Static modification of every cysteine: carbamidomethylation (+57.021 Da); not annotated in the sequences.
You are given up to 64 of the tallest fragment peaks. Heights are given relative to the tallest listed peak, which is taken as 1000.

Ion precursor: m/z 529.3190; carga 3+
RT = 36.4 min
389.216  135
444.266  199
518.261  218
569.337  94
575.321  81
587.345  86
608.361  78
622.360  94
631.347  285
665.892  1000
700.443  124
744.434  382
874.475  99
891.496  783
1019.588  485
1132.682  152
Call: AAIPTIKFLIENGAK
Match probability: 99%
Modifications: none
Mass error: +7.1 ppm
Share of listed intensity explained: 92%
Cleavages seen: 8 of 14
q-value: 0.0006
Order not fixed by the main ion series: A1-I3, P4-T5, N12-K15
Interpreted peaks: 389.216 y4 | 518.261 y5 | 631.347 y6 | 744.434 y7 | 891.496 y8 | 1019.588 y9 | 1132.682 y10 | 665.892 y12++ | 444.266 y12+++ | 874.475 y8-NH3 | 608.361 y11-H2O++ | 700.443 internal PTIKFL

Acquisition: Source organism: Arabidopsis thaliana. Sample details: strain: Col-0; time: 2.5 weeks growth; medium: soil, 16 hour photoperiod. The protease here was trypsin. Source instrument: Q Exactive.